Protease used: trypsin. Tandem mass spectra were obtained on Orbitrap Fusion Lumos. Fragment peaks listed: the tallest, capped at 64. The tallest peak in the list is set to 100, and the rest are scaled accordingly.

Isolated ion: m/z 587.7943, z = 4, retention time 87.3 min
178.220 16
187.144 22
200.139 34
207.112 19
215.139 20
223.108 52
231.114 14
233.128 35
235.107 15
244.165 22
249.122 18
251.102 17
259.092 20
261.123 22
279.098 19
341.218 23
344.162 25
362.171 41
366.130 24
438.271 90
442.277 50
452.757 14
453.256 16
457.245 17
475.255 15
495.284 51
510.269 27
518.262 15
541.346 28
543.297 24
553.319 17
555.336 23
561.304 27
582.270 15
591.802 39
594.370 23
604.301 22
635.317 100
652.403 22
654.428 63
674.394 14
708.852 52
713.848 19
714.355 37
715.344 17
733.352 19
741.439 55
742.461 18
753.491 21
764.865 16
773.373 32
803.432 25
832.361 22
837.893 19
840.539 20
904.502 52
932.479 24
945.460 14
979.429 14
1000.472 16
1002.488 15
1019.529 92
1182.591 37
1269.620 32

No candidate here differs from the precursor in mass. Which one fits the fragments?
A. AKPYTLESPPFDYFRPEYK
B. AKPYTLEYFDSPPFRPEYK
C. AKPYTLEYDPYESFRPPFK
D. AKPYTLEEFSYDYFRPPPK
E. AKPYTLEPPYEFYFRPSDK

AKPYTLEEFSYDYFRPPPK, labeled D. The b and y ion matches total 7 for A, 6 for B, 6 for C, 21 for D and 6 for E.

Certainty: confident
Matched peaks:
- int TL-CO, 187.144
- b2, 200.139
- int FS-CO, 207.112
- int TL, 215.139
- int SY-CO, 223.108
- int PY-CO, 233.128
- int FS, 235.107
- y2, 244.165
- int SY, 251.102
- int EE, 259.092
- int PY, 261.123
- int YD, 279.098
- y3, 341.218
- int PYT-H2O, 344.162
- int PYT, 362.171
- int SYD, 366.130
- y4, 438.271
- y7++, 452.757
- y7++ iso1, 453.256
- int PYTL, 475.255
- y8++, 510.269
- b5-H2O, 543.297
- b5, 561.304
- int DYFR, 582.270
- y9++, 591.802
- y5, 594.370
- int PYTLE, 604.301
- y10++, 635.317
- b6, 674.394
- y11++, 708.852
- y6, 741.439
- y12-NH3++, 764.865
- y12++, 773.373
- b7, 803.432
- y13++, 837.893
- y7, 904.502
- b8, 932.479
- y8, 1019.529
- y9, 1182.591
- y10, 1269.620